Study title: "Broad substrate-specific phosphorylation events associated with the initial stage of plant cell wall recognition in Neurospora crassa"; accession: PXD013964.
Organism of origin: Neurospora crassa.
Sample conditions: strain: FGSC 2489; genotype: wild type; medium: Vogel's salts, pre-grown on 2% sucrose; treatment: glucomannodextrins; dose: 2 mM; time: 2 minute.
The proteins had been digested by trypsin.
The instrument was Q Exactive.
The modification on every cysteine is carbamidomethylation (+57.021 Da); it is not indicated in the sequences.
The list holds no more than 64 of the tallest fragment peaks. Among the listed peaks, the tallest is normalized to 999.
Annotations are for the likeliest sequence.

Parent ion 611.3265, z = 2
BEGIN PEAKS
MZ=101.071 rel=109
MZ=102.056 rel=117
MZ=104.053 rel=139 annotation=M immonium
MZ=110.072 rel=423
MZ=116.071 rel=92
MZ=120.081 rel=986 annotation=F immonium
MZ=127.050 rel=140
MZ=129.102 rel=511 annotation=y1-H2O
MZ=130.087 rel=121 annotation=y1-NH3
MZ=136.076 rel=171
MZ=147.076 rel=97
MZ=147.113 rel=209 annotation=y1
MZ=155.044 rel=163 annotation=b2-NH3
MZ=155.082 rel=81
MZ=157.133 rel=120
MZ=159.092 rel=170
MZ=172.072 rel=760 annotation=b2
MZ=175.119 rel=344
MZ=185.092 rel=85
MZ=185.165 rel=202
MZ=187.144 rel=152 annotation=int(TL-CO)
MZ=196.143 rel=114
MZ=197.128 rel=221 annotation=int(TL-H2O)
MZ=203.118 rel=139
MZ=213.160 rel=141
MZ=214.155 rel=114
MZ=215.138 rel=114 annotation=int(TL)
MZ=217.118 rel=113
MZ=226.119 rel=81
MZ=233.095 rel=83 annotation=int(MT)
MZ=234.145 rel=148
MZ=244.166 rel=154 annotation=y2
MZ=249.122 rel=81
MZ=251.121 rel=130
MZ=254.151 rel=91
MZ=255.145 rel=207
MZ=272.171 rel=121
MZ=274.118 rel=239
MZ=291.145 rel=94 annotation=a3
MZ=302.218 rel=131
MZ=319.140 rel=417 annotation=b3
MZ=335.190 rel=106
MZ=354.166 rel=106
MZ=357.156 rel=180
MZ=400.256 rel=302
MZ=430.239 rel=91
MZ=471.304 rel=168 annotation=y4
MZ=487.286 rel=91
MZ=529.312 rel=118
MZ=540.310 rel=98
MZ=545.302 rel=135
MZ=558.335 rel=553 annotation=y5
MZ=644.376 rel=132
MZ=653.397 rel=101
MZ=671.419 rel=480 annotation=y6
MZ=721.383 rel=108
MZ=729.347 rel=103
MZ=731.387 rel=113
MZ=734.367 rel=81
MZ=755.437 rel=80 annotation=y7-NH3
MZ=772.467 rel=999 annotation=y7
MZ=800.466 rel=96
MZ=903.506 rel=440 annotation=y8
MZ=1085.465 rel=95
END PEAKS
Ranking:
1. GNFMTLSARPK, probability 99%
Modifications: none
Formula: C53H88N16O15S
Error: +4.0 ppm
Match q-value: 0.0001
Protein: Protein kinase activator (mob-2b, Q7SD46)
Residues: 68-78
Taxon: Neurospora crassa
Order not shown by the fragments: G1-N2, A8-R9